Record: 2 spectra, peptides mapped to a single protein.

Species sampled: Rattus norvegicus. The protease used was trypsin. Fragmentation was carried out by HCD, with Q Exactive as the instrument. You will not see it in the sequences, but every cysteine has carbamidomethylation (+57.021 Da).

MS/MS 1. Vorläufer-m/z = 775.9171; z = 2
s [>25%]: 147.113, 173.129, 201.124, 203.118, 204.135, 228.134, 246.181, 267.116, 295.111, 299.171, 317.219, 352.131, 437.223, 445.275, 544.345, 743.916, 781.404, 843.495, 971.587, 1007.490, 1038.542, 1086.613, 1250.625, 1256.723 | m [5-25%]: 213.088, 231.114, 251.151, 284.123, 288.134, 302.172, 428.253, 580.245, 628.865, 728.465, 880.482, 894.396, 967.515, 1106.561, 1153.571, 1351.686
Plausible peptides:
  M[Oxidation]FGIDKDAIVQAVK [0.99]
Assigned peaks: 147.113 y1 +K, 246.181 y2 +V, 317.219 y3 +A, 445.275 y4 +Q, 544.345 y5 +V, 728.465 y7 +AI, 843.495 y8 +D, 971.587 y9 +K, 1086.613 y10 +D, 1256.723 y12 +GI, 628.865 y12^2+, 295.111 b2 +M[Oxidation]F, 352.131 b3 +G, 580.245 b5 +ID, 894.396 b8 +KDA, 1007.490 b9 +I, 1106.561 b10 +V, 428.253 y4-NH3, 231.114 b2-CH4SO, 288.134 b3-CH4SO, 267.116 a2, 743.916 parent-CH4SO^2+, 228.134 int(VQ), 299.171 int(VQA)
Likely interfering peptide: TVTPDASVYSDIVGK, charge 2, m/z 776.40; its peaks: 201.124 b2, 204.135 y2, 302.172 b3, 781.404 y7, 880.482 y8, 967.515 y9, 1038.542 y10, 1153.571 y11, 1250.625 y12

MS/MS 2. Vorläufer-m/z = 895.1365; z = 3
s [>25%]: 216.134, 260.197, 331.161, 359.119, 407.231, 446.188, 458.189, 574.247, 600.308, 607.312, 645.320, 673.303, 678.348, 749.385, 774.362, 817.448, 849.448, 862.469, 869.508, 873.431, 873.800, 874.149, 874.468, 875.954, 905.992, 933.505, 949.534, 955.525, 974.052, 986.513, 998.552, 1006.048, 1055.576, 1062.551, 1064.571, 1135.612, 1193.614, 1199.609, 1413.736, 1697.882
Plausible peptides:
  SKDDQVTVIGAGVTLHEALAAAEM[Oxidation]LK [0.99]
Assigned peaks: 260.197 y2 +LK, 407.231 y3 +M[Oxidation], 607.312 y5 +AE, 678.348 y6 +A, 749.385 y7 +A, 862.469 y8 +L, 933.505 y9 +A, 1062.551 y10 +E, 1199.609 y11 +H, 600.308 y11^2+, 1413.736 y13 +TL, 1697.882 y17, 849.448 y17^2+, 905.992 y18^2+ +I, 955.525 y19^2+ +V, 1006.048 y20^2+ +T, 1055.576 y21^2+ +V, 216.134 b2 +SK, 331.161 b3 +D, 446.188 b4 +D, 574.247 b5 +Q, 774.362 b7 +VT, 873.431 b8 +V, 986.513 b9 +I, 875.954 b17^2+, 869.508 y9-CH4SO, 998.552 y10-CH4SO, 1135.612 y11-CH4SO, 817.448 y17-CH4SO^2+, 974.052 y20-CH4SO^2+, 873.800 parent-CH4SO^3+, 359.119 int(DDQ), 458.189 int(DDQV)

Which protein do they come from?
Transketolase (Tkt, P50137).

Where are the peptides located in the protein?
SKDDQVTVIGAGVTLHEALAAAEMLK (498-523), MFGIDKDAIVQAVK (604-617).

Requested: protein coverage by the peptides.
Coverage 6% (40/623 residues).